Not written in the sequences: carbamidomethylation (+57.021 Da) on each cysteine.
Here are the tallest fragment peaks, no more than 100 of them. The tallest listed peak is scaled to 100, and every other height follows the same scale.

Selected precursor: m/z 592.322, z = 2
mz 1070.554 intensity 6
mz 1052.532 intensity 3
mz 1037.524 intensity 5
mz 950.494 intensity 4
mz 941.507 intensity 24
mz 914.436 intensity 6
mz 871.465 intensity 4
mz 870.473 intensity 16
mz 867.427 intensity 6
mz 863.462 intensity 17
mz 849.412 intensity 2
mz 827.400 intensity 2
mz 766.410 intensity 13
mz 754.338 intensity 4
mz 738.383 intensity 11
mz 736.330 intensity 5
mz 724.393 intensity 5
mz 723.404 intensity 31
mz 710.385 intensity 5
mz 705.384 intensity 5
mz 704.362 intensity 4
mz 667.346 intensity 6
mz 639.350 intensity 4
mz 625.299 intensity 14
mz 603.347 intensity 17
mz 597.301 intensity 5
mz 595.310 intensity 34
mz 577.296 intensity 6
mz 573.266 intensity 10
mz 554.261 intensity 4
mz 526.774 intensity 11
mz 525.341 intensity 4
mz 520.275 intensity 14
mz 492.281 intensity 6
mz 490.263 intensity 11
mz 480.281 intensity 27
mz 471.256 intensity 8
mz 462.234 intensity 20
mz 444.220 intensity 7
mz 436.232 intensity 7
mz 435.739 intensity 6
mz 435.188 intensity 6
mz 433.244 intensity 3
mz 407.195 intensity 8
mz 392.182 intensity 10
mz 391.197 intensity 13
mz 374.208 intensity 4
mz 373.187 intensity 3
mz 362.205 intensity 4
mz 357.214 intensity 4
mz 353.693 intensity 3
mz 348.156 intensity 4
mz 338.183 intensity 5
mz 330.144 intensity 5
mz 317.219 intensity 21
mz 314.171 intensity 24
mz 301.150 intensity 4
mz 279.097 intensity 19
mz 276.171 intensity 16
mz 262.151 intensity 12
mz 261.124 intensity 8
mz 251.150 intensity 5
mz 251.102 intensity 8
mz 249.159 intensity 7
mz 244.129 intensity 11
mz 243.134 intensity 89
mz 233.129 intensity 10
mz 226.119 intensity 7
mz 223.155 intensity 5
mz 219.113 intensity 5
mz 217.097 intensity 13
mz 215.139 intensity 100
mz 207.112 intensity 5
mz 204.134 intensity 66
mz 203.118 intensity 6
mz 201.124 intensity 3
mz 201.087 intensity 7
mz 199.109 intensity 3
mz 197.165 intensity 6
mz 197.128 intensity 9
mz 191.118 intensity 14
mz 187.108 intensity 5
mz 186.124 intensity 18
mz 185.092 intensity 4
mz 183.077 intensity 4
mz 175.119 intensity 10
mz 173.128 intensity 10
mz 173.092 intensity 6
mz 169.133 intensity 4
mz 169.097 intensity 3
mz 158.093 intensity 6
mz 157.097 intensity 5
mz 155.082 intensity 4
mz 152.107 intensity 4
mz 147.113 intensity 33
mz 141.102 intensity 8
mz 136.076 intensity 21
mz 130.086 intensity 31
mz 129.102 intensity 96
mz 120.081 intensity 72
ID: LEAFKDYLGK - 99%
Theoretical neutral mass: 1182.6285 Da
Backbone bonds with an ion: 9 of 9
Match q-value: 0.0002
From protein: Peptide ABC transporter, peptide-binding protein OppA (oppA, Q73NT1)
Taxon: Treponema denticola
Neutral mass: 1182.629 Da
Order not shown by the fragments: none
Marked peaks: imm F at 120.081 | y1-H2O at 129.102 | y1-NH3 at 130.086 | imm Y at 136.076 | y1 at 147.113 | int(EA-CO) at 173.092 | int(EA-H2O) at 183.077 | y2-H2O at 186.124 | y2-NH3 at 187.108 | int(AF-CO) at 191.118 | int(EA) at 201.087 | y2 at 204.134 | a2 at 215.139 | int(AF) at 219.113 | b2 at 243.134 | int(KD) at 244.129 | int(DY-CO) at 251.102 | int(FK) at 276.171 | int(DY) at 279.097 | b3 at 314.171 | y3 at 317.219 | int(EAF-H2O) at 330.144 | int(EAF) at 348.156 | y6-NH3 2+ at 353.693 | y6 2+ at 362.205 | int(FKD) at 391.197 | int(DYL) at 392.182 | int(KDY) at 407.195 | y7 2+ at 435.739 | int(AFKD) at 462.234 | y8 2+ at 471.256 | y4 at 480.281 | int(KDYL) at 520.275 | y9-H2O 2+ at 526.774 | int(FKDY) at 554.261 | y5-H2O at 577.296 | y5 at 595.310 | b6 at 704.362 | y6 at 723.404 | b7-H2O at 849.412 | b7 at 867.427 | y7 at 870.473 | y8 at 941.507 | b9 at 1037.524 | y9 at 1070.554
Further peaks fit a co-eluting peptide: SLHIEGSHSYIDFNR [z=3] - y1 at 175.119 | b2 at 201.124 | b3 at 338.183 | y3 at 436.232 | y6 at 827.400 | y7 at 914.436

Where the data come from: The sample derives from Treponema denticola ATCC 35405. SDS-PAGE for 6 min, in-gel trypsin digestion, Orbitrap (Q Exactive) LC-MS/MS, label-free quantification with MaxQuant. The sample: strain: ATCC 35405. Protein cleavage by trypsin. The mass spectrometer was Q Exactive.